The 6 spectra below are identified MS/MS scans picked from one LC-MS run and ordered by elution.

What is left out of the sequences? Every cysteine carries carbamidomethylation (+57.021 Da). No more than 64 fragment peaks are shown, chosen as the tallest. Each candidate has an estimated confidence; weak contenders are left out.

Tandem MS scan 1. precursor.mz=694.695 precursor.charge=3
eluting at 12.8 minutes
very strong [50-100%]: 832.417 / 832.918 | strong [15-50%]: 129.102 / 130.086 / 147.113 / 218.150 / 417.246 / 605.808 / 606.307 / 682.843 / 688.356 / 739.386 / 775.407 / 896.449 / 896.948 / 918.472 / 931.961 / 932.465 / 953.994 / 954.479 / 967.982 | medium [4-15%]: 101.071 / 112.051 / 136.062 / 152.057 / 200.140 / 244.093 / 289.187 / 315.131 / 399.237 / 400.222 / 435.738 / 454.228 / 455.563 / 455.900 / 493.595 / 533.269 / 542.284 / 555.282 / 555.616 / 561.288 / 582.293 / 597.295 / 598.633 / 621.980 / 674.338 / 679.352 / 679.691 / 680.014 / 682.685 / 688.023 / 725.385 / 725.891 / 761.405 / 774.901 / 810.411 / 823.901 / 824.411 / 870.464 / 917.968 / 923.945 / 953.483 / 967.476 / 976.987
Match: TRSSRHTQGAQPGLADQAAK at M+2 (0.99)
Explained intensity: 78% | Observed mass: 2081.063 Da (M+2 peak)
Peak identities: 832.918 is b16++ isotope, 832.417 is b16++, 967.982 is b19++ isotope, 129.102 is y1-H2O, 147.113 is y1, 932.465 is b18++ isotope, 606.307 is b11++ isotope, 605.808 is b11++, 218.150 is y2, 896.948 is b17++ isotope, 688.356 is precursor-NH3+++, 130.086 is y1-NH3, 739.386 is b14++, 417.246 is y4, 896.449 is b17++, 682.843 is b13++, 775.407 is b15++ isotope, 931.961 is b18++, 954.479 is b8, 289.187 is y3, 774.901 is b15++, 870.464 is y9, 967.476 is b19++, 400.222 is y4-NH3, 597.295 is b11-NH3++, 555.282 is y12-NH3++, 101.071 is imm. Q, 244.093 is internal-DQ, 315.131 is internal-ADQ, 823.901 is b16-NH3++, 688.023 is precursor-H2O+++, 399.237 is y4-H2O, 582.293 is internal-PGLADQ, 725.385 is b6, 435.738 is y9++, 200.140 is y2-H2O, 454.228 is internal-PGLAD, 533.269 is b10-NH3++, 674.338 is b13-NH3++

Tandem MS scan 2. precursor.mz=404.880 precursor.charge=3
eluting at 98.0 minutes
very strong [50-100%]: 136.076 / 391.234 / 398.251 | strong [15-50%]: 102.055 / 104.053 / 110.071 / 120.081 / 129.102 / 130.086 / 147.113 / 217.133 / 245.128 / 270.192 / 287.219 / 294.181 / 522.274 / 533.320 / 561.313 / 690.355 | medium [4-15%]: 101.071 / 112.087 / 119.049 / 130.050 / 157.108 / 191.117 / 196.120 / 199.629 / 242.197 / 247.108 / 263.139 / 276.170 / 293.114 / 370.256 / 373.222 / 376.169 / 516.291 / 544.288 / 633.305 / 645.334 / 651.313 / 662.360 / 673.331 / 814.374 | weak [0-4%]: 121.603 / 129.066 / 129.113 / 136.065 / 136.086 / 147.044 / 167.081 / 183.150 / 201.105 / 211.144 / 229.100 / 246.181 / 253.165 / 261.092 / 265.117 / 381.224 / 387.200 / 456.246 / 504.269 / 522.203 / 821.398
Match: RLQYEMPFK at M+1 (0.99)
Explained intensity: 87% | Observed mass: 1211.618 Da (M+1 peak)
Peak identities: 136.076 is imm. Y, 391.234 is y3, 398.251 is b3, 270.192 is b2, 690.355 is b5, 129.102 is y1-H2O, 217.133 is internal-PF-CO, 561.313 is b4, 147.113 is y1, 522.274 is y4, 120.081 is imm. F, 294.181 is y2, 102.055 is imm. E, 104.053 is imm. M, 533.320 is a4, 245.128 is internal-PF, 130.086 is y1-NH3, 370.256 is a3, 662.360 is a5, 101.071 is imm. Q, 673.331 is b5-NH3, 633.305 is y5-H2O, 196.120 is y3++, 544.288 is b4-NH3, 199.629 is b3++, 242.197 is a2, 376.169 is internal-MPF, 293.114 is internal-YE, 651.313 is y5, 276.170 is y2-H2O, 112.087 is imm. R-NH3, 191.117 is b3-NH3++, 814.374 is y6, 373.222 is y3-H2O, 229.100 is internal-MP, 821.398 is b6, 129.113 is a1, 381.224 is b3-NH3, 253.165 is b2-NH3, 201.105 is internal-MP-CO, 265.117 is internal-YE-CO, 261.092 is internal-EM

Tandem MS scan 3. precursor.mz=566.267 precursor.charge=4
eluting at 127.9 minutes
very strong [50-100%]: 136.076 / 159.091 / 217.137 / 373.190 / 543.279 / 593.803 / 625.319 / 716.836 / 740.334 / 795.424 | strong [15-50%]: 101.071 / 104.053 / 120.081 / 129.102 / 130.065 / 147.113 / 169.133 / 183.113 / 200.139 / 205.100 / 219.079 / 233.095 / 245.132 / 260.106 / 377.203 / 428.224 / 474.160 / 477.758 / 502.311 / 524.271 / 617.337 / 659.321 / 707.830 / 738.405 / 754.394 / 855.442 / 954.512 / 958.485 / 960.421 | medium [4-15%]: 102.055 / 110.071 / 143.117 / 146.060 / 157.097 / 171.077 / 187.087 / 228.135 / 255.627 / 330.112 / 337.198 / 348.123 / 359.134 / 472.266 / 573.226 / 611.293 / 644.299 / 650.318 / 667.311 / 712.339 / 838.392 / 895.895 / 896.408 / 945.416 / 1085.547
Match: IMQVN[+0.9840]GWDMTMVTHDQARK (0.98)
Explained intensity: 60% | Observed mass: 2261.039 Da
Peak identities: 593.803 is y10++, 159.091 is imm. W, 543.279 is y9++, 217.137 is a2, 716.836 is y12++, 373.190 is b3, 855.442 is y7, 104.053 is imm. M, 659.321 is y11++, 477.758 is y8++, 428.224 is y7++, 754.394 is y6, 502.311 is y4, 260.106 is internal-MQ, 617.337 is y5, 101.071 is imm. Q, 954.512 is y8, 245.132 is b2, 233.095 is internal-MT, 205.100 is internal-MT-CO, 474.160 is internal-N[+0.9840]GWD, 129.102 is y1-H2O, 147.113 is y1, 200.139 is internal-QV-CO, 707.830 is y12-H2O++, 110.071 is imm. H, 945.416 is b8, 359.134 is internal-N[+0.9840]GW, 650.318 is y11-H2O++, 895.895 is y15++, 838.392 is y14++, 644.299 is b6, 348.123 is internal-DMT, 228.135 is internal-QV, 1085.547 is y9, 330.112 is internal-DMT-H2O

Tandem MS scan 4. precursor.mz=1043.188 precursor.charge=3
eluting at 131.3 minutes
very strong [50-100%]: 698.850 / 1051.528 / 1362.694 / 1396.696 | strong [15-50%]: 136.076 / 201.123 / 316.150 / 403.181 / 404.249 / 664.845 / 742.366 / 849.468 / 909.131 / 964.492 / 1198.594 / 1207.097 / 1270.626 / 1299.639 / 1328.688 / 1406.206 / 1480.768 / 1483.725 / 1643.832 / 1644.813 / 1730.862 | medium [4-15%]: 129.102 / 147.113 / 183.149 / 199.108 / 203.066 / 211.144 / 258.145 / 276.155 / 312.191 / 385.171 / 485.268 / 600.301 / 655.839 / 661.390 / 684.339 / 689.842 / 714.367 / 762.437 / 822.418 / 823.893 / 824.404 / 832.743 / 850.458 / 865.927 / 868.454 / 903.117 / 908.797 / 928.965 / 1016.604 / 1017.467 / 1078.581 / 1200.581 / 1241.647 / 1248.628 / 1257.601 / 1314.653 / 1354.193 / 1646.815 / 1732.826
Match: SDISPLTPRESSPLYSPTFSDSTSAVKEK at M+1 (0.99)
Explained intensity: 79% | Observed mass: 3126.542 Da (M+1 peak)
Peak identities: 698.850 is y13++, 1396.696 is y13, 1362.694 is y25++, 1051.528 is y10, 742.366 is y14++, 1483.725 is y14, 316.150 is b3, 403.181 is b4, 1730.862 is b16, 849.468 is y8, 1198.594 is y11, 136.076 is imm. Y, 1480.768 is b14, 1643.832 is b15, 1270.626 is b12, 1207.097 is y22++, 404.249 is y3, 1299.639 is y12, 964.492 is y9, 1406.206 is y26++, 201.123 is internal-IS, 312.191 is internal-PLT, 385.171 is b4-H2O, 276.155 is y2, 199.108 is internal-TP, 129.102 is y1-H2O, 1248.628 is y23-H2O++, 714.367 is b7, 661.390 is y6, 183.149 is internal-PL-CO, 211.144 is internal-PL, 203.066 is b2, 928.965 is y17++, 689.842 is y13-H2O++, 822.418 is b15++, 762.437 is y7, 258.145 is y2-H2O, 684.339 is b13++, 865.927 is b16++, 823.893 is y15++, 147.113 is y1

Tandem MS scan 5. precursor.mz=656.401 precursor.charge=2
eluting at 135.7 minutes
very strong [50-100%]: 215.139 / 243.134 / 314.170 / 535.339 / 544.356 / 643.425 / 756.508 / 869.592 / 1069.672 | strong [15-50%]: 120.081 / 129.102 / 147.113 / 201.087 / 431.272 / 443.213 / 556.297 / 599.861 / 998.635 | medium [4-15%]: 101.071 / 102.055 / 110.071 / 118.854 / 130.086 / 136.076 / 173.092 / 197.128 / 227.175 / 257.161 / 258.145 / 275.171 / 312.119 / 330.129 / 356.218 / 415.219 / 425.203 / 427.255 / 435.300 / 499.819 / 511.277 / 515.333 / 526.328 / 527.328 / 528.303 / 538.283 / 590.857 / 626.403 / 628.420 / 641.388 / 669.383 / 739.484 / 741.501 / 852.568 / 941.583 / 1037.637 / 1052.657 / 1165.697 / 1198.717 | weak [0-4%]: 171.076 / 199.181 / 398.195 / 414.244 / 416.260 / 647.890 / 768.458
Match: LEAELLVLRQK (0.99)
Explained intensity: 91% | Observed mass: 1310.787 Da | Peptide ends: one end was not made by the enzyme
Peak identities: 756.508 is y6, 243.134 is b2, 1069.672 is y9, 643.425 is y5, 215.139 is a2, 869.592 is y7, 544.356 is y4, 314.170 is b3, 535.339 is y9++, 998.635 is y8, 443.213 is b4, 201.087 is internal-EA, 431.272 is y3, 129.102 is y1-H2O, 599.861 is y10++, 556.297 is b5, 147.113 is y1, 330.129 is internal-EAE, 1198.717 is y10, 415.219 is a4, 427.255 is internal-AELL, 130.086 is y1-NH3, 528.303 is a5, 669.383 is b6, 1037.637 is b9, 435.300 is y7++, 425.203 is b4-H2O, 499.819 is y8++, 102.055 is imm. E, 258.145 is y2-NH3, 275.171 is y2, 590.857 is y10-H2O++, 173.092 is internal-EA-CO, 739.484 is y6-NH3, 626.403 is y5-NH3, 527.328 is y4-NH3, 356.218 is internal-ELL, 257.161 is y2-H2O, 312.119 is internal-EAE-H2O, 101.071 is imm. Q, 852.568 is y7-NH3, 227.175 is internal-LL, 641.388 is a6, 538.283 is b5-H2O, 1165.697 is b10, 199.181 is internal-LL-CO, 647.890 is precursor-NH3++, 414.244 is y3-NH3

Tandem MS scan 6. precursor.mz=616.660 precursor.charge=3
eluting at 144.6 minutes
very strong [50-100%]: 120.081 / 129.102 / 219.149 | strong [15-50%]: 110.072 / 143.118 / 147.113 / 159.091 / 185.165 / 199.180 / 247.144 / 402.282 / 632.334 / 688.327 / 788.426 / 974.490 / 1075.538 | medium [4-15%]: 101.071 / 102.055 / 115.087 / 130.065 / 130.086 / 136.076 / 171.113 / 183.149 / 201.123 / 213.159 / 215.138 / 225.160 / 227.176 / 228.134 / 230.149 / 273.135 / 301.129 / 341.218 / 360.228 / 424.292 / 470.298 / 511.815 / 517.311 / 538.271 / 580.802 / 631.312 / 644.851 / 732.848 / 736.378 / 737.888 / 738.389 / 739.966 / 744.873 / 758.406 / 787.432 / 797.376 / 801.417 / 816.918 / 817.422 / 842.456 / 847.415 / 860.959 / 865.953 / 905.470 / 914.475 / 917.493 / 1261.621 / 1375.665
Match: FVLINWTGEGVN[+0.9840]DVRK (0.99)
Explained intensity: 71% | Observed mass: 1846.958 Da
Peak identities: 120.081 is imm. F, 219.149 is a2, 129.102 is y1-H2O, 247.144 is b2, 974.490 is y9, 159.091 is imm. W, 1075.538 is y10, 185.165 is internal-VL-CO, 402.282 is y3, 688.327 is y12++, 199.180 is internal-LI-CO, 632.334 is y5, 147.113 is y1, 788.426 is y7, 273.135 is internal-NW-CO, 801.417 is y14++, 360.228 is b3, 744.873 is y13++, 130.086 is y1-NH3, 517.311 is y4, 301.129 is internal-NW, 631.312 is y11++, 341.218 is internal-LIN, 914.475 is b8-NH3, 213.159 is internal-VL, 1375.665 is y12, 227.176 is internal-LI, 1261.621 is y11, 228.134 is internal-IN, 538.271 is y10++, 102.055 is imm. E

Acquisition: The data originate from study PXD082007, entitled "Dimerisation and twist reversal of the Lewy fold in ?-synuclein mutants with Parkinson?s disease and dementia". The specimen is from Homo sapiens. The sample: material: brain; extract: sarkosyl-insoluble fraction; clinical group: Parkinson's disease; method: label-free LC-MS/MS, Q Exactive Plus. Proteins were proteolysed with trypsin. The fragments were produced by HCD.